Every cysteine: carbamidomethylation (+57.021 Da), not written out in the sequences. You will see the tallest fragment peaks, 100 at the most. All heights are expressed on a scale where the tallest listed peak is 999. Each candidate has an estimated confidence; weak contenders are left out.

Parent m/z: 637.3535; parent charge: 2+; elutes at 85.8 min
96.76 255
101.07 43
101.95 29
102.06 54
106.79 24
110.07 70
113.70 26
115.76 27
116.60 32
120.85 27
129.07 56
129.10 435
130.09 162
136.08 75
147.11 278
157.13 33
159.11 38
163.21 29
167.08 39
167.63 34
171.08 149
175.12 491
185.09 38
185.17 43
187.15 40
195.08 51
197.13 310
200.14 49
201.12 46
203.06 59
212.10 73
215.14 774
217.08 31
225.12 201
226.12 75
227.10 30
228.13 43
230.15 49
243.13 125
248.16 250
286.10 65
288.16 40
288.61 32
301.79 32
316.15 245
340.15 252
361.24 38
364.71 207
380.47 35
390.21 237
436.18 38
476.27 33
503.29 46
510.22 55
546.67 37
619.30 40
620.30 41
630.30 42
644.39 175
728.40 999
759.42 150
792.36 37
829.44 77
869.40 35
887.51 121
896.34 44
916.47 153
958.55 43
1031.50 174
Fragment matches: y(1) +K 147.11, y(2) +T 248.16, y(3) +L 361.24, y(6) +PSV 644.39, y(7) +D 759.42, y(8) +K 887.51, y(9) +A 958.55, b(2) +SD 203.06, b(3) +L 316.15, b(6) +AKD 630.30, y(1)-H2O 129.10, y(1)-NH3 130.09, y(2)-H2O 230.15, a(3) 288.16
Assignment: SDLAKDPSVLTK
Est. probability: 0.99
Runners-up: n/a
Monoisotopic mass: 1272.6925 Da | Error: -0.1 ppm | Intensity explained: 25% | Bonds covered: 8 of 11 | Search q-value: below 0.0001 | Order not shown by the fragments: S1-D2, P7-V9
Probable co-eluting peptide: EIDSTPQISQR [z=2] - y(1) 175.12, b(2) 243.13, y(3) 390.21, y(4) 503.29, y(6) 728.40, y(9) 1031.50

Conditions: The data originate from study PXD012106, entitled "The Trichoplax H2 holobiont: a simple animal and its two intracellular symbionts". Taxon: Trichoplax sp. H2. The digestion used trypsin. Recorded with HCD fragmentation (instrument: Q Exactive).